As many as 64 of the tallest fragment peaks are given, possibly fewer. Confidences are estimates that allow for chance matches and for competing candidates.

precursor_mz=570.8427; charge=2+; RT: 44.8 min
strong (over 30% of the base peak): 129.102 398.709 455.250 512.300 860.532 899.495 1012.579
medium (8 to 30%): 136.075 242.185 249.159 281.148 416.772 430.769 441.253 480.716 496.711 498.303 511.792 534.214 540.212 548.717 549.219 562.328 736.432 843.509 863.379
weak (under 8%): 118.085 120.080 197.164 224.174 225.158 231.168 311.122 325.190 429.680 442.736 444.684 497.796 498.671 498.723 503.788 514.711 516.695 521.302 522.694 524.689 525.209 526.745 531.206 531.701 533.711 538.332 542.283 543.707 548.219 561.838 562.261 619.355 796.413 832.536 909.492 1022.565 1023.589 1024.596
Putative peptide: KLYSRLVYV - secure
Formula: C55H89N13O13
Theoretical neutral mass: 1139.6703 Da
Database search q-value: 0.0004
From protein: Ras-like protein family member 11A (RASL11A, Q6T310)
Species: Homo sapiens
Neutral mass: 1139.671 Da
Residues whose order the peaks leave open: S4-V7
Ions assigned: [(118.085, "y1"), (136.075, "imm. Y"), (224.174, "b2-H2O"), (225.158, "b2-NH3"), (242.185, "b2"), (281.148, "y2"), (430.769, "b7^2"), (503.788, "b8-NH3^2"), (512.300, "b8^2"), (561.838, "parent-H2O^2"), (562.328, "parent-NH3^2"), (736.432, "y6"), (832.536, "a7"), (843.509, "b7-NH3"), (860.532, "b7"), (899.495, "y7"), (1012.579, "y8"), (1023.589, "b8"), (1024.596, "b8+i")]

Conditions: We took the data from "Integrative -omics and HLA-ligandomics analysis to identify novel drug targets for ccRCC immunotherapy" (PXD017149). Organism of origin: Homo sapiens. Experimental condition: material: tumor tissue; clinical group: clear cell renal cell carcinoma; extract: HLA class I peptides (W6/32 immunoprecipitation). Keep in mind that nobody digested this sample with a protease before measuring it. Data were collected with HCD fragmentation on LTQ Orbitrap.